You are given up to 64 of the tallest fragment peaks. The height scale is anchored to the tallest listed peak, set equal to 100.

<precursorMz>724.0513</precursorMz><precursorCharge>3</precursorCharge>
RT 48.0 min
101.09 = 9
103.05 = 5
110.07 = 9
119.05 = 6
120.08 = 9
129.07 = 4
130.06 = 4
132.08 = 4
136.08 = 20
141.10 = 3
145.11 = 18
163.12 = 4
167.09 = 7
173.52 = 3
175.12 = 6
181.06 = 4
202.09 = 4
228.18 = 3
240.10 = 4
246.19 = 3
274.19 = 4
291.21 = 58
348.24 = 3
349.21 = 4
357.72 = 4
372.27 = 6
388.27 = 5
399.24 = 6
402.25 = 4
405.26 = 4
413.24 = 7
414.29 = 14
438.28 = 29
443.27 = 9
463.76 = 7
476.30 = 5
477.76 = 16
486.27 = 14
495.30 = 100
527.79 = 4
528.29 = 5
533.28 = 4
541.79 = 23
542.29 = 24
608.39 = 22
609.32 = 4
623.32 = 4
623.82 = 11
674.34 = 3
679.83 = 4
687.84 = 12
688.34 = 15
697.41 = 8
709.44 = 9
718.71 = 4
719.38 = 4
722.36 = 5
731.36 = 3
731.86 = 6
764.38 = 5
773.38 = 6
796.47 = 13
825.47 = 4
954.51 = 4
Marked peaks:
291.21,y1 +K(itraq4)
438.28,y2 +F
495.30,y3 +G
608.39,y4 +I
709.44,y5 +T
796.47,y6 +S
414.29,b2 +(itraq4)-IR
697.41,b5 +PGE
349.21,b5++
825.47,b6 +Q
413.24,b6++
954.51,b7 +E
477.76,b7++
541.79,b8++ +Q
623.32,b9++ +Y
687.84,b10++ +E
731.36,b11++ +S
274.19,y1-NH3
533.28,b8-NH3++
722.36,b11-H2O++
120.08,imm(F)
136.08,imm(Y)
145.11,intact tag
542.29,b8++ isotope
688.34,b10++ isotope
731.86,b11++ isotope
Putative peptide: (itraq4)-IRPGEQEQYESTIGFK(itraq4)
Confidence: very strong
PTMs: an iTRAQ 4-plex tag on the N-terminus and an iTRAQ 4-plex tag on K16
Calculated mass: 2169.1310 Da
Backbone bonds with an ion: 12 of 15
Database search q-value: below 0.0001
Protein match: Protein 4.1 (EPB41, P11171)
Residues: 451-466
Taxon: Homo sapiens
Order taken from the database: I1-R2, P3-E5

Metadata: The biological material was derived from Homo sapiens. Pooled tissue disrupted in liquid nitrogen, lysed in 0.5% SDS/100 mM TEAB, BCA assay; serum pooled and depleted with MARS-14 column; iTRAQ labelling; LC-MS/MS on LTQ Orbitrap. The protein sample was treated with trypsin for digestion. Instrument and fragmentation method: LTQ Orbitrap, HCD.